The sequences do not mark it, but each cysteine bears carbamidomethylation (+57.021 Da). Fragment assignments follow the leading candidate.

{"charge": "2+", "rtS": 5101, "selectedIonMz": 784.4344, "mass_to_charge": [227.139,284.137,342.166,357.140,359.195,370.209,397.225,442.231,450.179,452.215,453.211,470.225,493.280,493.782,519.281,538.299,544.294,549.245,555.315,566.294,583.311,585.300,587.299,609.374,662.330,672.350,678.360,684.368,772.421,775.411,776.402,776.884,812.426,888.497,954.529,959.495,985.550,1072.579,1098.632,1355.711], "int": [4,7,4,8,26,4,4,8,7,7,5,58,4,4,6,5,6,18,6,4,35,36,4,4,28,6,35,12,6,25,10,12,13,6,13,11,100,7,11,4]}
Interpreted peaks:
int LPW: 397.225
int PWLF: 544.294
y5: 585.300
b5: 609.374
int PWLFQ: 672.350
y11++: 678.360
y6: 684.368
y7: 812.426
y8: 959.495
y9: 1072.579
y11: 1355.711
Best candidate: VLPWLFQVPPTDR (high)
Modified residues: none
Share of listed intensity explained: 24%
Bonds covered: 6 of 12
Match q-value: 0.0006
Neutral mass: 1566.854 Da
Stretches of unproven order: V1-L2, P3-W4, P9-R13

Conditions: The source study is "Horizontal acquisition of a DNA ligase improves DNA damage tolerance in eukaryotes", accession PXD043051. The material is from Adineta vaga. Proteolysis: trypsin. MS used: timsTOF Pro.